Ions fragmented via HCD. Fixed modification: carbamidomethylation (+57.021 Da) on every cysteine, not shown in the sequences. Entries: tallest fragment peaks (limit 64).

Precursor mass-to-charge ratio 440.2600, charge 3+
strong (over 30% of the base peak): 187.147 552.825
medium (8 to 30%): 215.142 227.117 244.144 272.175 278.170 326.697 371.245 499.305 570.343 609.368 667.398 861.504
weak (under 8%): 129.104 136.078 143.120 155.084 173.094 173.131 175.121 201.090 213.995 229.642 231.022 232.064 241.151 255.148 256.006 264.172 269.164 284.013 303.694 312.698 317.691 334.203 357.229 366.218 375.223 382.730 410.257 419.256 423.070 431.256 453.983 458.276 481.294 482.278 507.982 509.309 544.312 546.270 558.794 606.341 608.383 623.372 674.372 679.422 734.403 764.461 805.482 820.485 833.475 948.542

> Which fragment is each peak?
175.121 is y1 +R, 272.175 is y2 +P, 371.245 is y3 +V, 499.305 is y4 +Q, 570.343 is y5 +A, 667.398 is y6 +P, 334.203 is y6++, 382.730 is y7++ +P, 861.504 is y8 +P, 431.256 is y8++, 509.309 is y9++ +R, 552.825 is y10++ +S, 609.368 is y11++ +L, 215.142 is b2 +TL, 458.276 is b4 +SR, 229.642 is b4++, 278.170 is b5++ +P, 326.697 is b6++ +P, 375.223 is b7++ +P, 820.485 is b8 +A, 948.542 is b9 +Q, 255.148 is y2-NH3, 481.294 is y4-H2O, 482.278 is y4-NH3, 544.312 is y10-NH3++, 269.164 is b5-H2O++, 317.691 is b6-H2O++, 366.218 is b7-H2O++, 187.147 is a2, 244.144 is internal SR, 357.229 is internal LSR

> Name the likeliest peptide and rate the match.
TLSRPPPAQVPR (confidence 99%)